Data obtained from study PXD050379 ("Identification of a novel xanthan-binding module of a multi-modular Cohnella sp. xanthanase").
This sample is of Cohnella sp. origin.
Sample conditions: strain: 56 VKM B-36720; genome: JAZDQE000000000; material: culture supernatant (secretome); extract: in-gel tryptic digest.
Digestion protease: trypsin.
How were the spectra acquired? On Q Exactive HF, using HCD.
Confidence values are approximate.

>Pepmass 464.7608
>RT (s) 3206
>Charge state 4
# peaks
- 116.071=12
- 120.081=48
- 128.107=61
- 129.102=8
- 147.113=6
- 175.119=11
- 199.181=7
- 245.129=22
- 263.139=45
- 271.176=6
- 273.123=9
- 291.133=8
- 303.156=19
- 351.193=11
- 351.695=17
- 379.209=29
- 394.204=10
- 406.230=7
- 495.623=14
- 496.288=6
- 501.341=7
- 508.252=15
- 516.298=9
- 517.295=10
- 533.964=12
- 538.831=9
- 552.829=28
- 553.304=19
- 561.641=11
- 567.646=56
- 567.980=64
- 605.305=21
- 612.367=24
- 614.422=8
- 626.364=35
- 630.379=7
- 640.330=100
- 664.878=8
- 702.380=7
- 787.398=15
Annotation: y1 +R = 175.119, y3 +GF = 379.209, y4 +E = 508.252, y5 +P = 605.305, y5(2+) = 303.156, y11(2+) = 664.878, y12(3+) +R = 495.623, y13(3+) +D = 533.964, y14(3+) +T = 567.646, b8(2+) = 496.288, b9(2+) +L = 552.829, b10(2+) +F = 626.364, a1 = 128.107, internal FP = 245.129, immonium F = 120.081, y14(3+) M+1 = 567.980
ID: (+42.01)-LTDRPIRPLFPEGFR 0.80; anything else 0.20
Measured neutral mass: 1855.014 Da